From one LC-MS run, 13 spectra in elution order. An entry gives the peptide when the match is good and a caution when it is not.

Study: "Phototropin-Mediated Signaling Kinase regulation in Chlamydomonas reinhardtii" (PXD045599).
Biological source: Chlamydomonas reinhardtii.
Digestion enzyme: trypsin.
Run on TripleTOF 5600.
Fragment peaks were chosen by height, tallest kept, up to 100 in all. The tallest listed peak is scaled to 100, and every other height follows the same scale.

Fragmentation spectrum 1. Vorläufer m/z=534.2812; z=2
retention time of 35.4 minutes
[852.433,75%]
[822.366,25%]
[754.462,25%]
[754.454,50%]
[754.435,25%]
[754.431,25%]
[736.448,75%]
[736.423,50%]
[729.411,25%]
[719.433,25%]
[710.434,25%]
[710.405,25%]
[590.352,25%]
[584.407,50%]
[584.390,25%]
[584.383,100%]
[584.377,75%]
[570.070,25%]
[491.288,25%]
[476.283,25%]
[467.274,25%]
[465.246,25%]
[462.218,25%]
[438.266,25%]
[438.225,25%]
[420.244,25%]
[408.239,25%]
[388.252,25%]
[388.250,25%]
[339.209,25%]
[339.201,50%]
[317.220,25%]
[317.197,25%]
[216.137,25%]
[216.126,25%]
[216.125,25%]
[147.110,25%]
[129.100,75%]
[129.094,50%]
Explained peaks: 147.110 is y1, 216.137 is b2, 317.220 is y3, 339.201 is internal-PVAA, 388.252 is y4, 584.377 is y6, 754.454 is y8-H3PO4, 822.366 is b8, 852.433 is y8
Best hit: SKTS[+79.9663]PVAAVK (0.80); or SKT[+79.9663]SPVAAVK (0.20)

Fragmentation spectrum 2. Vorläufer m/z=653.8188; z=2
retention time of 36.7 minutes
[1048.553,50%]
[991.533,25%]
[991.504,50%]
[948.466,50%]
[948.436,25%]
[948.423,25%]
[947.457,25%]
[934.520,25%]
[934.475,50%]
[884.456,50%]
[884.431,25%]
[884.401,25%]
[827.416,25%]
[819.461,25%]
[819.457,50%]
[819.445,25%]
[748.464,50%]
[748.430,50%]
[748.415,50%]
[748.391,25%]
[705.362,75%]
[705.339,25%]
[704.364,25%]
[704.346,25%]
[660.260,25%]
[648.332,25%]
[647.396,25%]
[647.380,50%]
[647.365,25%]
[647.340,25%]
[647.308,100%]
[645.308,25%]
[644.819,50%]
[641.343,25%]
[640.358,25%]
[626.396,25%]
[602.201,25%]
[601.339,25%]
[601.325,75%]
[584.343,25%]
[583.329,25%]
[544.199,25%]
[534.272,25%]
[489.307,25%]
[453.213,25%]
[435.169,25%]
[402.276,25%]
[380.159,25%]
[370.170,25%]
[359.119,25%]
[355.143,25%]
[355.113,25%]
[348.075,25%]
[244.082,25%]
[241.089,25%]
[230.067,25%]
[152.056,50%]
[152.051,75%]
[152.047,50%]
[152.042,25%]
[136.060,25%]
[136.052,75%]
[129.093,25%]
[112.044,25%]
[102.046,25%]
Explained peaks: 241.089 is b4-H2O, 355.143 is b6-H2O, 402.276 is y4, 489.307 is y5, 644.819 is p-H2O^2, 645.308 is p-NH3^2, 647.365 is y7, 660.260 is b9, 748.415 is y8, 819.457 is y9, 934.475 is y10, 991.504 is y11
Best hit: GGSGGGDATGTSAALK (0.90)
Monoisotopic mass: 1305.6161 Da
Share of listed intensity explained: 19%
Bonds covered: 7 of 15

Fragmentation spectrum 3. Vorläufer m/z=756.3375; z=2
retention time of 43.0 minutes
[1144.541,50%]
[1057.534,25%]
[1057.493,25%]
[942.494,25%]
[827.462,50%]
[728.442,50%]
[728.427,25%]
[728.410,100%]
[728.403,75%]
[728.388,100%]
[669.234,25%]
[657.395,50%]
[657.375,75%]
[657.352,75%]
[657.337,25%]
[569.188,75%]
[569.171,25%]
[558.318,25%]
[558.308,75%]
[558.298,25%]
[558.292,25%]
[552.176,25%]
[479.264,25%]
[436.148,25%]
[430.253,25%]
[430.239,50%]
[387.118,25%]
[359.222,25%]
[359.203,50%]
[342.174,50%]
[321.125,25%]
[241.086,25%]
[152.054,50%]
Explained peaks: 342.174 is y3-NH3, 359.203 is y3, 430.239 is y4, 558.298 is y5, 657.375 is y6, 728.403 is y7, 827.462 is y8, 942.494 is y9, 1057.534 is y10, 1144.541 is y11
Best hit: EAS[+79.9663]SDDVAVQAPSR (0.70); or EASS[+79.9663]DDVAVQAPSR (0.25)

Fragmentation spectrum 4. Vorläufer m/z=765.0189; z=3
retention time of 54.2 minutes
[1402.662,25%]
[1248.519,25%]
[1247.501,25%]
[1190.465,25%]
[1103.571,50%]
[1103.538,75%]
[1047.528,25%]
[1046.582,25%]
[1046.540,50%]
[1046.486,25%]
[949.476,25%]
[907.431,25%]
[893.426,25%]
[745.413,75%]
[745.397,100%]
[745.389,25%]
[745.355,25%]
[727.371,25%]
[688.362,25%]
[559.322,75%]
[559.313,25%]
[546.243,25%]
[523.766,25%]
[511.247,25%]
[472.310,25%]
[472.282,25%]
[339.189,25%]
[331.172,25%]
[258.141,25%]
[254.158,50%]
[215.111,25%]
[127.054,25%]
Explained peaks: 254.158 is b2, 472.282 is y4, 523.766 is y10^2, 559.322 is y5, 688.362 is y6, 727.371 is y7-H2O, 745.389 is y7, 907.431 is b13-H3PO4, 949.476 is y9, 1046.540 is y10, 1103.538 is y11, 1190.465 is b16, 1247.501 is b17, 1402.662 is y16
Best hit: RPGS[+79.9663]GGGGAGGGGGGAGPGFGESPSLR (0.90)
Monoisotopic mass: 2292.0033 Da
Share of listed intensity explained: 45%
Bonds covered: 9 of 26

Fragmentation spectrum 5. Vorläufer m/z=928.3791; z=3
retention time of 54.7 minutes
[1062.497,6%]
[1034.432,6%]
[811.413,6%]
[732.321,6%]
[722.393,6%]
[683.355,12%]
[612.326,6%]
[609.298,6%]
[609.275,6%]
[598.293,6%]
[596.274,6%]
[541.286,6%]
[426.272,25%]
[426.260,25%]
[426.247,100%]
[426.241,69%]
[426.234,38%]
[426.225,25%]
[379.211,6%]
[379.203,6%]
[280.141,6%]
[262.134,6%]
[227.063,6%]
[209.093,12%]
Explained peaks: 262.134 is b3-H2O, 280.141 is b3, 379.211 is b4, 426.225 is b8^2, 426.247 is y4, 541.286 is y5, 609.298 is b6, 612.326 is y6, 683.355 is y7, 722.393 is b7, 811.413 is y8, 1062.497 is b11-H2O
Best hit: HAAVTELEDGGADS[+79.9663]GGS[+79.9663]EEQAADPGPR (0.85)
Monoisotopic mass: 2782.0757 Da
Share of listed intensity explained: 48%
Bonds covered: 10 of 26

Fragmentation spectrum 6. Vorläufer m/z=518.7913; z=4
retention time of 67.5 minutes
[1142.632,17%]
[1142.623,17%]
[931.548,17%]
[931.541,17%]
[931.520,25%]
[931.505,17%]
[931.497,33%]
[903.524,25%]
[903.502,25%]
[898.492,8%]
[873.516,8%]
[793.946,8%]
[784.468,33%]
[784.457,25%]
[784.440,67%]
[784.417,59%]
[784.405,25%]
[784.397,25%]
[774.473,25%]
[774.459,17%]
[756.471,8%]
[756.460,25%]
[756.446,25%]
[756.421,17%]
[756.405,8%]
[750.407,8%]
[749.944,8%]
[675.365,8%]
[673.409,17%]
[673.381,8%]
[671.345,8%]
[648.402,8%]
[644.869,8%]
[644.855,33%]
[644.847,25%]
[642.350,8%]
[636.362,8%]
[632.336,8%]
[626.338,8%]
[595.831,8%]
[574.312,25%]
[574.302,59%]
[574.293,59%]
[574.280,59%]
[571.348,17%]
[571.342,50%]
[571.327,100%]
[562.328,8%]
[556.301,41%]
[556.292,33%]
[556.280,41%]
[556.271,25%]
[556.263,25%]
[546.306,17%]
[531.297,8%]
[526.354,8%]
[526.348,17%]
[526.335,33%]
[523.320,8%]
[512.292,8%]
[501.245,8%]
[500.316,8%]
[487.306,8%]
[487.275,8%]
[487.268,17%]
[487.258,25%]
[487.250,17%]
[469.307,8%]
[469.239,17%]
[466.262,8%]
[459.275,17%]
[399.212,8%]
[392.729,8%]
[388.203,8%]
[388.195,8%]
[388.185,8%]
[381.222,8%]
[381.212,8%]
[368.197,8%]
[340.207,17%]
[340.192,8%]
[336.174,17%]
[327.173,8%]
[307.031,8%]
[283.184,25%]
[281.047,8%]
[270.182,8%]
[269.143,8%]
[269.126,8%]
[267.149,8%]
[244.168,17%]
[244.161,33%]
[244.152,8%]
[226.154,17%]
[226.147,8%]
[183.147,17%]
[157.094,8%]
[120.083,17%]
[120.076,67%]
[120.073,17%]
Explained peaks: 120.083 is immonium F, 226.154 is y2-H2O, 244.168 is y2, 269.126 is internal-PGGG, 327.173 is b7-H2O^2, 336.174 is b7^2, 381.212 is y12^3, 388.195 is b4, 466.262 is b9^2, 469.239 is internal-PGGGVT, 469.307 is y4, 487.258 is b5, 526.335 is y5, 556.280 is b6-H2O, 562.328 is y17^3, 571.327 is y12^2, 574.293 is b6, 644.855 is y13^2, 671.345 is b7, 673.409 is y6, 756.446 is y7-H2O, 774.459 is y7, 784.440 is b8, 873.516 is y8, 903.502 is a9, 931.497 is b9
Best hit: RGSSVSPLFPGGGVTFGPKPK (0.99)
Monoisotopic mass: 2071.1215 Da
Share of listed intensity explained: 33%
Bonds covered: 12 of 20

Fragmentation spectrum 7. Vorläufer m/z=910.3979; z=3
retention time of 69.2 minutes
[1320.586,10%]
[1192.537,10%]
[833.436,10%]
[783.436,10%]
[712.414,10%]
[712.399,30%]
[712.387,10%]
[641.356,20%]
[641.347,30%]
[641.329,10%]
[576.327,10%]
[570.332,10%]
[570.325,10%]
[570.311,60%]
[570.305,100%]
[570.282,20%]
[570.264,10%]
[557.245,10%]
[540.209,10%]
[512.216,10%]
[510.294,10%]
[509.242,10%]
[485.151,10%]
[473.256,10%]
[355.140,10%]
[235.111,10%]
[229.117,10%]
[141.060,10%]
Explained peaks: 473.256 is y5, 570.305 is y6, 576.327 is b5, 641.329 is y7, 712.387 is y8, 833.436 is b7, 1192.537 is b10, 1320.586 is b12
Best hit: HPLDLWADDEGADDS[+79.9663]DGGAAAPGPGSR (0.90)
Monoisotopic mass: 2728.1038 Da
Share of listed intensity explained: 35%
Bonds covered: 8 of 26

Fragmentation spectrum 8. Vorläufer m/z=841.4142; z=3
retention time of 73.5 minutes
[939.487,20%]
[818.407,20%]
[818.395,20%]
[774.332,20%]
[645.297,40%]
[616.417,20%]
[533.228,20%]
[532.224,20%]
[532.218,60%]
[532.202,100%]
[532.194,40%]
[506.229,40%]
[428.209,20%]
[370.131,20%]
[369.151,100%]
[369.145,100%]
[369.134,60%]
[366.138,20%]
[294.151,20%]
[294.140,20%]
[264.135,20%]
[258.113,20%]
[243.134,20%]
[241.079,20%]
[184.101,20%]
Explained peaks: 241.079 is b2, 243.134 is internal-LE, 294.151 is y2, 369.145 is b3, 506.229 is y4, 532.202 is b4, 645.297 is b5, 774.332 is b6, 818.407 is y14^2, 939.487 is y16^2
Best hit: [-17.0265]-QEQYLEIPSDKIEFNKAPDM[+15.9949]K (0.90)
Monoisotopic mass: 2521.2047 Da
Share of listed intensity explained: 45%
Bonds covered: 8 of 20

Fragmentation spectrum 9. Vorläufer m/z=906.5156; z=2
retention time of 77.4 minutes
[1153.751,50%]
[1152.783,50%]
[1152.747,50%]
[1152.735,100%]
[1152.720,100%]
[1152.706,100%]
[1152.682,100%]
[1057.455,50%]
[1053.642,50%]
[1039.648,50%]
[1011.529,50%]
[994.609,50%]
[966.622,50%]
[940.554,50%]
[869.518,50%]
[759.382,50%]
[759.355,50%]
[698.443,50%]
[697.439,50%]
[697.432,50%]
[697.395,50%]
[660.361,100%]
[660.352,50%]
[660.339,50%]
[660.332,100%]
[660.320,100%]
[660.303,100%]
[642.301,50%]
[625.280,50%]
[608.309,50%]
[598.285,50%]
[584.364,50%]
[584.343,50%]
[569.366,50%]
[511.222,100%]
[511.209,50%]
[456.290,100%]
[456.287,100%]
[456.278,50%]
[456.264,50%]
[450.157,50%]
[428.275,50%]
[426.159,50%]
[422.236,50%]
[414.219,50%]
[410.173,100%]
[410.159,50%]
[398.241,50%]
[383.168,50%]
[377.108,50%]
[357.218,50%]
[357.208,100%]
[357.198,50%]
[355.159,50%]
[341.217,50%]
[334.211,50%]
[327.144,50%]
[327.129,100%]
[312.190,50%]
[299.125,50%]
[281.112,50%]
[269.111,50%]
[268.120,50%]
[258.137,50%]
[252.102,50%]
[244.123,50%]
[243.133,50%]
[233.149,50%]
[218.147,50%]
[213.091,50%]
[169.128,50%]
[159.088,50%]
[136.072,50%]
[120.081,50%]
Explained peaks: 233.149 is y2, 357.218 is b4, 456.278 is b5, 569.366 is b6, 642.301 is y6-H2O, 660.320 is y6, 759.382 is y7, 869.518 is b9, 940.554 is b10, 1053.642 is b11, 1152.706 is b12
Best hit: SGIVVIDKGALVPDNTTI (0.90)
Monoisotopic mass: 1811.0040 Da
Share of listed intensity explained: 15%
Bonds covered: 8 of 17

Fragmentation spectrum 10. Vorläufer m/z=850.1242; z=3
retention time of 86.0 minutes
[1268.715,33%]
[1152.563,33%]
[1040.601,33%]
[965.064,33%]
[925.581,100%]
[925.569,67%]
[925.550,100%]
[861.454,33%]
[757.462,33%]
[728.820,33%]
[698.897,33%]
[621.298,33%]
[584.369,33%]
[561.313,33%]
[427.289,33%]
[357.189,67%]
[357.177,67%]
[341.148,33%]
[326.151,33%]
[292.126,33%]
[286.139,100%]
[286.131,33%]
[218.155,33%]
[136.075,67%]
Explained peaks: 136.075 is immonium Y, 286.139 is b3, 341.148 is internal-DPAG, 357.177 is b4, 621.298 is b6, 698.897 is y14^2, 757.462 is y8, 925.550 is y10, 1152.563 is b11
Best hit: GDIAYTVLDFGKVEDPAGLQAGLAK (0.90)
Monoisotopic mass: 2547.3221 Da
Share of listed intensity explained: 44%
Bonds covered: 6 of 24

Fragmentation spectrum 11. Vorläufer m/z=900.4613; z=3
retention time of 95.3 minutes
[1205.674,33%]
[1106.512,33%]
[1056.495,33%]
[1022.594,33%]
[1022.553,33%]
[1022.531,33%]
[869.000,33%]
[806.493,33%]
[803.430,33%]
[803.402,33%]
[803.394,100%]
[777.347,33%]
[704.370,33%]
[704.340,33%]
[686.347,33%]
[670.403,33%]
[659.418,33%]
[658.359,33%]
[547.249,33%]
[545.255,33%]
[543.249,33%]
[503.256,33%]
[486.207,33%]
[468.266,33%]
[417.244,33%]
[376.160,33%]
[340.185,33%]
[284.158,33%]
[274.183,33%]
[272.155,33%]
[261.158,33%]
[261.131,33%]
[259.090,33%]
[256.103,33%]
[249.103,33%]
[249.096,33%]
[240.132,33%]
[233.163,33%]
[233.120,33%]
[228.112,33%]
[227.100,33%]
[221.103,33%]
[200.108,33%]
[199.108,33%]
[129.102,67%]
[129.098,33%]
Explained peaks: 129.102 is y1-H2O, 221.103 is a2, 249.096 is b2, 261.158 is y3, 486.207 is b5-H2O, 545.255 is b11-NH3^2, 659.418 is y7, 704.340 is b7, 803.402 is b8, 806.493 is y8, 1022.553 is y10, 1106.512 is b11
Best hit: [-17.0265]-QHPGTTVVTDSVTSNGLTDFITALGGK (0.90)
Monoisotopic mass: 2698.3450 Da
Share of listed intensity explained: 27%
Bonds covered: 8 of 26

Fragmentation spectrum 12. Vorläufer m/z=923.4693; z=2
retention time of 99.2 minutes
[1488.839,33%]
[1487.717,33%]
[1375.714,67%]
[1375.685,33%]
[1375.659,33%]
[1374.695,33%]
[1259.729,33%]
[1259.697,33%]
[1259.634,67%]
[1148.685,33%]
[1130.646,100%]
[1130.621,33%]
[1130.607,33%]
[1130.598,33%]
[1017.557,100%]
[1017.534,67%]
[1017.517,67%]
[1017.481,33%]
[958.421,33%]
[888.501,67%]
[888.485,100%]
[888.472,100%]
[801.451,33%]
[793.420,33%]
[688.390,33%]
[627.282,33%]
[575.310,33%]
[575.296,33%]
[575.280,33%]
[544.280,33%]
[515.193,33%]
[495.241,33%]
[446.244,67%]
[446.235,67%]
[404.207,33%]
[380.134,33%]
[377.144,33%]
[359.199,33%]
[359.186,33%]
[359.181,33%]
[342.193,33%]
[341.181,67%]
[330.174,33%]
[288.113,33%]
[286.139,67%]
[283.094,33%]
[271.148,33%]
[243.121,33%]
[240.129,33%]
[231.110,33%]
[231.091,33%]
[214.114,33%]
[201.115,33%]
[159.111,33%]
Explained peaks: 240.129 is b3-H2O, 341.181 is b4-H2O, 359.186 is b4, 446.235 is y4, 575.280 is y5, 801.451 is y7, 888.485 is y8, 1017.517 is y9, 1130.607 is y10, 1259.634 is y11, 1374.695 is y12
Best hit: ASVTLDELESLLEAAER (0.99)
Monoisotopic mass: 1844.9367 Da
Share of listed intensity explained: 24%
Bonds covered: 9 of 16

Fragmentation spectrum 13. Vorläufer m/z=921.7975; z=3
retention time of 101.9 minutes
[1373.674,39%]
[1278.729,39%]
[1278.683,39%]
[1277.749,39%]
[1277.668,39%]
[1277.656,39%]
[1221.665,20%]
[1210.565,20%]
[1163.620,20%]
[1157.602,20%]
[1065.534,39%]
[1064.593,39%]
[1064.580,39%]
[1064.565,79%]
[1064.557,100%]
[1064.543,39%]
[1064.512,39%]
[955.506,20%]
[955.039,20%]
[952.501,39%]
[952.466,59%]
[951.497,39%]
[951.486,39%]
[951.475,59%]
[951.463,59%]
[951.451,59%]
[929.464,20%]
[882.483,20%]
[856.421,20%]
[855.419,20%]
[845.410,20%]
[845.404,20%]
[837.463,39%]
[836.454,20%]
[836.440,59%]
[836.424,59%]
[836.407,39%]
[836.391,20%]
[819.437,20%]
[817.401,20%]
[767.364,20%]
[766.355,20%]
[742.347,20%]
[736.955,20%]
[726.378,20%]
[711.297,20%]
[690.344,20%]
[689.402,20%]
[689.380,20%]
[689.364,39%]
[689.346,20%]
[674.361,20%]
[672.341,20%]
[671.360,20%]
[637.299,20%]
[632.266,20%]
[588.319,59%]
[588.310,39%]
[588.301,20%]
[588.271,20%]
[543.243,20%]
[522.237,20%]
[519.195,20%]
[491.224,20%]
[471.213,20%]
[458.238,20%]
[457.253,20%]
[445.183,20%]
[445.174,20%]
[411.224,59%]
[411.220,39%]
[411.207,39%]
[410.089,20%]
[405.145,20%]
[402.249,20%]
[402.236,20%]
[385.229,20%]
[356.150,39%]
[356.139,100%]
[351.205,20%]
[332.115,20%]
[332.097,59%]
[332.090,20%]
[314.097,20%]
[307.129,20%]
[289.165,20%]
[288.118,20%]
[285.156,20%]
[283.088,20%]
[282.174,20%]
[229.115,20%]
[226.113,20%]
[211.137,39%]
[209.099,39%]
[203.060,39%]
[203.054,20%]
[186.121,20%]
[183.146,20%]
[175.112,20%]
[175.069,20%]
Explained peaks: 175.069 is a2, 289.165 is y2, 314.097 is b3-H2O, 332.115 is b3, 385.229 is y3-NH3, 402.249 is y3, 588.310 is y5, 671.360 is y6-H2O, 672.341 is y6-NH3, 689.364 is y6, 726.378 is b7, 836.424 is y7, 855.419 is b8, 856.421 is b8 iso1, 951.451 is y8, 952.466 is b9, 1064.543 is y9, 1163.620 is y10, 1210.565 is b11, 1277.656 is y12
Best hit: SDELPLAEPEEYLGGVLDFTGELNR (0.99)
Monoisotopic mass: 2762.3287 Da
Share of listed intensity explained: 20%
Bonds covered: 14 of 24